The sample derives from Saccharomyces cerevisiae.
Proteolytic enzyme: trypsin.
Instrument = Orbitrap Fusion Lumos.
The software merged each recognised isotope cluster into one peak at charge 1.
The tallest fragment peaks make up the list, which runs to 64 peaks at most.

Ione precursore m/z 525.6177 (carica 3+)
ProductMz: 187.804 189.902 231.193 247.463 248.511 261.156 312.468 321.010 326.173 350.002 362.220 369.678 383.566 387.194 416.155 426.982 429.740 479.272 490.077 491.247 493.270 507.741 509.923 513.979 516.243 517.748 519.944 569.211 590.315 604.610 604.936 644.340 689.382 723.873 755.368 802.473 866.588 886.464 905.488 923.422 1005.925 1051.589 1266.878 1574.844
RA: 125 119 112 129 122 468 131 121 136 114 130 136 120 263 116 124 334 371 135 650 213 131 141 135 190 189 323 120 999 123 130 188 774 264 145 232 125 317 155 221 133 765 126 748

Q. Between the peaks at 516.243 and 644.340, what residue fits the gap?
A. Peak-to-peak difference 128.097; matches lysine (K), residue mass 128.095.

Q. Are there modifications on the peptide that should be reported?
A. Nope.

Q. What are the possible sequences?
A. KGTNDKEIVVTENK
ID confidence: 99%
Competing matches: n/a

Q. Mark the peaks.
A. {"261.156": "y2", "387.194": "b7 2+", "491.247": "y4", "493.270": "b9 2+", "516.243": "b5", "519.944": "p-NH3 3+", "590.315": "y5", "644.340": "b6", "689.382": "y6", "723.873": "y13 2+", "755.368": "b7-H2O", "802.473": "y7", "886.464": "b8", "1574.844": "p"}

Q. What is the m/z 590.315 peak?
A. The identity of the m/z 590.315 peak is y5: the last 5 residues (VTENK), charge 1+.

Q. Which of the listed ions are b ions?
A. b5, b6, b7, b8 and b9.